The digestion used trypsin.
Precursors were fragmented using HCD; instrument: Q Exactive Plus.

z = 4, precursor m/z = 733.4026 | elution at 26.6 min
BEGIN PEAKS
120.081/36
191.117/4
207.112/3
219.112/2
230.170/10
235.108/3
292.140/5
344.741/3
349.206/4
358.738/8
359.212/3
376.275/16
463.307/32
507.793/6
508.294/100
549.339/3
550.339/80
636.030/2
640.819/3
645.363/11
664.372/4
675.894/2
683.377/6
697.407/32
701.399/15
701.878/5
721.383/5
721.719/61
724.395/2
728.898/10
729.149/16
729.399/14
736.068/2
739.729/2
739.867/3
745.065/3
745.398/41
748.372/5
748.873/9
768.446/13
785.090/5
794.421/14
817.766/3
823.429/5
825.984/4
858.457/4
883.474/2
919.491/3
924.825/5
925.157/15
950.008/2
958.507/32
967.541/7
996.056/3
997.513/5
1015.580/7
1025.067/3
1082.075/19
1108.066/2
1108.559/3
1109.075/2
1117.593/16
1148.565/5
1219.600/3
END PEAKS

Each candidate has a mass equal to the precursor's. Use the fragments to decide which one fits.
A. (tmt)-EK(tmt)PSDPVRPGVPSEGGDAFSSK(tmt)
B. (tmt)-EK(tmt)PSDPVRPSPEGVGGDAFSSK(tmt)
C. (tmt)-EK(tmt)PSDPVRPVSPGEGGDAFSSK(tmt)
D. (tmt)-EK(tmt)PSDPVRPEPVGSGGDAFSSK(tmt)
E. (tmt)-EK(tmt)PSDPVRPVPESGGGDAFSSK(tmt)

Answer: C

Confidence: 99%
Peak assignments:
| m/z | ion |
|---|---|
| 120.081 | immonium F |
| 191.117 | int. AF-CO |
| 207.112 | int. FS-CO |
| 219.112 | int. AF |
| 230.170 | whole tag |
| 235.108 | int. FS |
| 349.206 | y4++ |
| 358.738 | b2++ |
| 359.212 | b1+ |
| 376.275 | y1+ |
| 463.307 | y2+ |
| 508.294 | b5++ |
| 550.339 | y3+ |
| 640.819 | y11++ |
| 645.363 | b14+++ |
| 664.372 | b15+++ |
| 675.894 | b8-NH3++ |
| 683.377 | b16+++ |
| 697.407 | y4+ |
| 721.719 | b17+++ |
| 728.898 | prec-H2O++++ |
| 729.149 | prec-NH3++++ |
| 729.399 | prec-NH3++++ iso1 |
| 745.398 | b18+++ |
| 768.446 | y5+ |
| 794.421 | b19+++ |
| 823.429 | b20+++ |
| 825.984 | b11++ |
| 883.474 | y6+ |
| 958.507 | y17++ |
| 967.541 | b14++ |
| 996.056 | b15++ |
| 997.513 | y8+ |
| 1015.580 | b5+ |
| 1082.075 | b17++ |
| 1108.066 | y20++ |
| 1108.559 | y20++ iso1 |
| 1109.075 | b18-NH3++ |
| 1117.593 | b18++ |